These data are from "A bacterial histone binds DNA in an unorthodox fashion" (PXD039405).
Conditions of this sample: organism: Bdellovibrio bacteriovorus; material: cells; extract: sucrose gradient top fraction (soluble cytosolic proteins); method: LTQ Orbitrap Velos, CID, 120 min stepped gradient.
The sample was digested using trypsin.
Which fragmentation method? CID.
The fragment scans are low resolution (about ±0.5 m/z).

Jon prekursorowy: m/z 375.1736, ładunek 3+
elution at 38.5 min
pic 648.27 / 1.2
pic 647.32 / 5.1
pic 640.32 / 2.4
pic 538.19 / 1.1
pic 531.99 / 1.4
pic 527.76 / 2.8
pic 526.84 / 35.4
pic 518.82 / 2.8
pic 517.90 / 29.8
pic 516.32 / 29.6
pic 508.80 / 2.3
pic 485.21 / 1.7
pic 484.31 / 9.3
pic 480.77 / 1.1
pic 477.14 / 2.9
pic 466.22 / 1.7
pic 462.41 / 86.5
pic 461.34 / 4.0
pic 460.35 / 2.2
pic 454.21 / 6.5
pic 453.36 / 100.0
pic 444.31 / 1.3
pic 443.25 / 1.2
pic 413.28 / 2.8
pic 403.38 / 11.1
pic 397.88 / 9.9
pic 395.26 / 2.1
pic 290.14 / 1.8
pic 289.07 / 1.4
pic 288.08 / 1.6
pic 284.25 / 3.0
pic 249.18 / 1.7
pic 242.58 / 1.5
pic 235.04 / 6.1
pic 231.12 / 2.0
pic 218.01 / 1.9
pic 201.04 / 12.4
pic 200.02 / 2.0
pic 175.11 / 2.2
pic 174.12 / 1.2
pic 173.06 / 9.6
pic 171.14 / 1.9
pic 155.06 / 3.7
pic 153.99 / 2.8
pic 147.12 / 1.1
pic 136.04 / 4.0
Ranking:
  AEEFYAEHK | confident, 99%
Chemical formula: C51H70N12O17; Calculated mass: 1122.4982 Da; Share of listed intensity explained: 76%; Bonds covered: 7 of 8; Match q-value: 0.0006; Protein's organism: Bdellovibrio bacteriovorus
Assigned peaks: y7-H2O++ at 453.36; y7++ at 462.41; y8++ at 526.84; y8-H2O++ at 517.90; b2 at 201.04; y6++ at 397.88; a2 at 173.06; y4 at 484.31; y5 at 647.32; imm. Y at 136.04; y2 at 284.25; b4 at 477.14; y3 at 413.28; b5 at 640.32; y3-H2O at 395.26; y4 isotope at 485.21; y5 isotope at 648.27